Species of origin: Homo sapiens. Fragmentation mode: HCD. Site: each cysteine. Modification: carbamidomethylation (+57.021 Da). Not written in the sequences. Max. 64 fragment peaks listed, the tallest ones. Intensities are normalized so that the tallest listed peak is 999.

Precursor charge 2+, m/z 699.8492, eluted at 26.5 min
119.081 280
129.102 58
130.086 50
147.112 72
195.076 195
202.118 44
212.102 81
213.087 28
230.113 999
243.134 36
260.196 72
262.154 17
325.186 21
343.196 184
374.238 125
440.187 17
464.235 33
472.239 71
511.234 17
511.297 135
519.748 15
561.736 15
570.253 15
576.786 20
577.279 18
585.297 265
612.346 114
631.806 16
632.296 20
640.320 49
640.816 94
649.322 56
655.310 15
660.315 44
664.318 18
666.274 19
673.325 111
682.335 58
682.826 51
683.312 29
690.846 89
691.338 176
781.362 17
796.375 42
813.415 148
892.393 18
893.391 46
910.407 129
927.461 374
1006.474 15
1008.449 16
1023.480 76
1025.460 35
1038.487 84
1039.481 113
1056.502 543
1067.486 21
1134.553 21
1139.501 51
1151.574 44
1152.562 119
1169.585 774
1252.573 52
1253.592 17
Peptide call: TQLENNSTHNLK [0.99]
PTMs: none; Theoretical neutral mass: 1397.6899 Da; Precursor mass error: -4.3 ppm; Matched intensity: 79%; Bonds covered: 10 of 11; Source protein: Claudin-20 (CLDN20, P56880); Neutral mass: 1397.684 Da; Order taken from the database: N6-S7
Matched peaks: 147.11 -> y1+ | 260.20 -> y2+ | 374.24 -> y3+ | 511.30 -> y4+ | 612.35 -> y5+ | 813.42 -> y7+ | 927.46 -> y8+ | 464.24 -> y8++ | 1056.50 -> y9+ | 1169.59 -> y10+ | 585.30 -> y10++ | 649.32 -> y11++ | 230.11 -> b2+ | 343.20 -> b3+ | 472.24 -> b4+ | 1025.46 -> b9+ | 1139.50 -> b10+ | 570.25 -> b10++ | 129.10 -> y1-H2O+ | 130.09 -> y1-NH3+ | 1038.49 -> y9-H2O+ | 1039.48 -> y9-NH3+ | 519.75 -> y9-H2O++ | 1151.57 -> y10-H2O+ | 1152.56 -> y10-NH3+ | 576.79 -> y10-NH3++ | 640.32 -> y11-H2O++ | 640.82 -> y11-NH3++ | 212.10 -> b2-H2O+ | 213.09 -> b2-NH3+ | 325.19 -> b3-H2O+ | 561.74 -> b10-NH3++ | 202.12 -> a2+ | 690.85 -> precursor-H2O++ | 691.34 -> precursor-NH3++ | 243.13 -> internal-LE | 440.19 -> internal-NSTH